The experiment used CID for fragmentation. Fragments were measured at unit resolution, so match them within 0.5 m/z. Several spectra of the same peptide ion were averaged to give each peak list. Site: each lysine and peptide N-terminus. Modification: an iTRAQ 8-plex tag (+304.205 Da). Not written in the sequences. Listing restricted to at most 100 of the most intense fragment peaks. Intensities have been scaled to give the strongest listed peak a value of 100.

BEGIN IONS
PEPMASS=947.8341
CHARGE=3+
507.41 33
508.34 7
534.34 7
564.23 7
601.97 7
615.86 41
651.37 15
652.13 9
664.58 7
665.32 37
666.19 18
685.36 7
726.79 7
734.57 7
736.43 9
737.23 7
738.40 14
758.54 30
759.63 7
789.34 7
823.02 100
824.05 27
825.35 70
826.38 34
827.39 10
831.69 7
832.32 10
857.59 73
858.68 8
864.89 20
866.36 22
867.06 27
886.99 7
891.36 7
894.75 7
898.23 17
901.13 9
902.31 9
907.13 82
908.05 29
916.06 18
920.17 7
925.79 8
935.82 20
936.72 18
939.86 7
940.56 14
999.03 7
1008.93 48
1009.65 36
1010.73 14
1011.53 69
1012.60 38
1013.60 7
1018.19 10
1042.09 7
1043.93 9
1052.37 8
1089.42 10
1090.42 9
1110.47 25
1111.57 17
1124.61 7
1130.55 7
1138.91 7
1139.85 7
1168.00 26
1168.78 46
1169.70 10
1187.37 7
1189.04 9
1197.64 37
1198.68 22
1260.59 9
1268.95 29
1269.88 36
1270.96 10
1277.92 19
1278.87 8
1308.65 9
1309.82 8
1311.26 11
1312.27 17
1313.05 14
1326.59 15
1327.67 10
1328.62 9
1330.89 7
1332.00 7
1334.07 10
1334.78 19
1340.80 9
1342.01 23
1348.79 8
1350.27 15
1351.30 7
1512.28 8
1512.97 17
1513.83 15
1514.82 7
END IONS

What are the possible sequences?
SDKQYVWESVADSSSYLIR
Reliability: 0.99
Other candidates: none found

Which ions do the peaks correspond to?
564.23	y4+
651.37	y5+
738.40	y6+
825.35	y7+
940.56	y8+
1011.53	y9+
1110.47	y10+
1197.64	y11+
1326.59	y12+
1168.00	y17++
507.41	b2+
534.34	b4++
615.86	b5++
665.32	b6++
758.54	b7++
823.02	b8++
866.36	b9++
916.06	b10++
1008.93	b12++
1139.85	b15++
1277.92	b17++
1334.07	b18++
857.59	b9-H2O++
907.13	b10-H2O++
508.34	b2+ M+1
826.38	y7+ M+1
1012.60	y9+ M+1
1111.57	y10+ M+1
1198.68	y11+ M+1
1327.67	y12+ M+1